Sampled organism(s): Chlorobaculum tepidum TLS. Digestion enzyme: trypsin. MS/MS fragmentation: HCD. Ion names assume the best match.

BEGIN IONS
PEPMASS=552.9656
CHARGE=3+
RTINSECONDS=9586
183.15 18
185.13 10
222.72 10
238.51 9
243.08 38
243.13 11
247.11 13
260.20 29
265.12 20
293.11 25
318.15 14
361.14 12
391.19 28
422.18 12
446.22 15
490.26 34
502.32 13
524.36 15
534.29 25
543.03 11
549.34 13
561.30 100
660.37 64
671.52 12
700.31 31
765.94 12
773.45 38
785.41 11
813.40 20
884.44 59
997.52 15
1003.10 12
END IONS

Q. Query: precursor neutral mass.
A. 1655.875 Da, the result of (m/z minus 1.00728) times 3.

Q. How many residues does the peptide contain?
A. A total of 16 residues.

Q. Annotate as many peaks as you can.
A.
391.19 y(3)
490.26 y(4)
561.30 y(5)
660.37 y(6)
773.45 y(7)
318.15 b(3)
700.31 b(7)
813.40 b(8)
884.44 b(9)
997.52 b(10)
185.13 LA internal
549.34 PPGLAL internal

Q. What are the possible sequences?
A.
1. GLM(+15.99)MPPGLALVAVSER (prob. 0.90)
2. GLMM(+15.99)PPGLALVAVSER (prob. 0.05)
Too few site-determining ions to place the modification firmly.

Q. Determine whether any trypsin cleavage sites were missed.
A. None present.

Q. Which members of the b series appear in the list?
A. b3, b7, b8, b9 and b10.

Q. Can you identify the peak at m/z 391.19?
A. Peak m/z 391.19 -> y(3): the last 3 residues (SER), charge 1+.

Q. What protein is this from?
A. Aminotransferase, class V (CT0070, Q8KG98), residues 191 to 206.